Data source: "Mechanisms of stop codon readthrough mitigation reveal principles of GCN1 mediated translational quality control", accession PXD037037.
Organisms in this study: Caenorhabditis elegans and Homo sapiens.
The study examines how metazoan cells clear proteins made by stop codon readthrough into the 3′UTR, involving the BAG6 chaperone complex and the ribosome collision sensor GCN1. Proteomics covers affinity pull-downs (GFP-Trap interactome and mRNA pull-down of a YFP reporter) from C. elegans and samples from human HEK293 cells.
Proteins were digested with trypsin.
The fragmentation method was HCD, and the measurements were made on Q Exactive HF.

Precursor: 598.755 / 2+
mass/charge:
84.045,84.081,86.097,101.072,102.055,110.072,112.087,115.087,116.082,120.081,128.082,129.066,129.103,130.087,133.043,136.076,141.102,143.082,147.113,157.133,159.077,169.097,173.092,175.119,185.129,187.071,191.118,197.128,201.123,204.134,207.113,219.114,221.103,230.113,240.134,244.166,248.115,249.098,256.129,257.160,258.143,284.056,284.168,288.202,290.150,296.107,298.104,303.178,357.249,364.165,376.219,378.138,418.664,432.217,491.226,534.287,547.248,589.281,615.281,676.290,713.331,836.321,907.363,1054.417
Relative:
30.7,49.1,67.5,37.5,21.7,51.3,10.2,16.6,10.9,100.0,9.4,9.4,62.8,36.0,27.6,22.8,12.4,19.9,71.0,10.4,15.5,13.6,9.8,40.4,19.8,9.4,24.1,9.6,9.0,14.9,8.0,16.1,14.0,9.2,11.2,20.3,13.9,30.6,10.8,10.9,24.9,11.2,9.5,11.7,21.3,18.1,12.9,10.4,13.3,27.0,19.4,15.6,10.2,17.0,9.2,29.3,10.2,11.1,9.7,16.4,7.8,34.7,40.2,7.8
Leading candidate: AAFAC[Carbamidomethyl]EDEGAR
Conf.: 99%
Modifications: carbamidomethylation on C5
Matched intensity: 31%
Backbone bonds with an ion: 8 of 10
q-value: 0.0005
Protein: Centromere/kinetochore protein zw10 homolog (czw-1, Q19642)
Species: Caenorhabditis elegans
Neutral mass: 1195.495 Da
Identified fragments:
175.119	y1 +R
303.178	y3 +GA
432.217	y4 +E
547.248	y5 +D
676.290	y6 +E
836.321	y7 +C[Carbamidomethyl]
418.664	y7++
907.363	y8 +A
1054.417	y9 +F
143.082	b2 +AA
290.150	b3 +F
115.087	a2
84.045	immonium E-H2O
102.055	immonium E
112.087	immonium R-NH3
120.081	immonium F
133.043	immonium C(cam)